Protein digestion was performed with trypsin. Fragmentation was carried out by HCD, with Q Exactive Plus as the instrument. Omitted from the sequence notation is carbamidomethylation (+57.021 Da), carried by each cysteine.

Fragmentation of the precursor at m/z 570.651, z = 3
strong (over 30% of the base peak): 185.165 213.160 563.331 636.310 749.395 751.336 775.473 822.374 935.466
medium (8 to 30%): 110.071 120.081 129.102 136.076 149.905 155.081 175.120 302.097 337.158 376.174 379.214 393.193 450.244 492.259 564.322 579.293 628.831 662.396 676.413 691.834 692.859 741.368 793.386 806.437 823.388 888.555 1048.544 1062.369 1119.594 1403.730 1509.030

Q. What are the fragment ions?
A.
185.165  a2
749.395  y15^2+
636.310  y6
822.374  y8
213.160  b2
751.336  y7
775.473  b8
935.466  y9
393.193  y3
1048.544  y10
175.120  y1
1119.594  y11
110.071  immonium H
492.259  y4
579.293  y5
628.831  y12^2+
692.859  y14^2+
888.555  b9
662.396  b7
376.174  y7^2+

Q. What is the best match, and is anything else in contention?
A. VLLGAHALLAN[+0.9840]GSVMSR
How sure: confident, 99%
Not ruled out: n/a